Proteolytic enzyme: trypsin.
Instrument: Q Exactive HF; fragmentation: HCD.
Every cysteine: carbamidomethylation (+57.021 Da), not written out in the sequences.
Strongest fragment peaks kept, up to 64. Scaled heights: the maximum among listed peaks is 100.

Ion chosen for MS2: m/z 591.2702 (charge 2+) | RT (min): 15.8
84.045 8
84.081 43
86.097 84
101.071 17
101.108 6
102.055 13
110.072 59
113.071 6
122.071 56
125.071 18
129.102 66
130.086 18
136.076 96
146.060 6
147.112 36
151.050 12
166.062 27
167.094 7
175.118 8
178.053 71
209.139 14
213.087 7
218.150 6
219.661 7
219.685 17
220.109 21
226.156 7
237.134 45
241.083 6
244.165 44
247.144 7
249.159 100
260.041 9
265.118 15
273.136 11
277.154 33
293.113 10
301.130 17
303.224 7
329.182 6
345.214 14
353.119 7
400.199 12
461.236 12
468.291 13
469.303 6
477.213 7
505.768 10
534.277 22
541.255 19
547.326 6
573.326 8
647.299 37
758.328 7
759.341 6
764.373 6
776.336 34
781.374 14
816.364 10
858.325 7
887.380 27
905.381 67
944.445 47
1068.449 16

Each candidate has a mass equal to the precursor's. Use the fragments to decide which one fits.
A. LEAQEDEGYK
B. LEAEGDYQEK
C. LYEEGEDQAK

C
b and y ions that find a matching peak: 2 for A, 2 for B and 8 for C.

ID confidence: confident, 99%
Matched peaks: imm E-H2O (84.045) | imm K-NH3 (84.081) | imm L/I (86.097) | imm Q (101.071) | imm K (101.108) | imm E (102.055) | y1-H2O (129.102) | y1-NH3 (130.086) | imm Y (136.076) | y1 (147.112) | y2 (218.150) | a2 (249.159) | b2 (277.154) | y3-NH3 (329.182) | y4 (461.236) | y6 (647.299) | y7-H2O (758.328) | y7 (776.336) | y8-H2O (887.380) | y8 (905.381) | y9 (1068.449)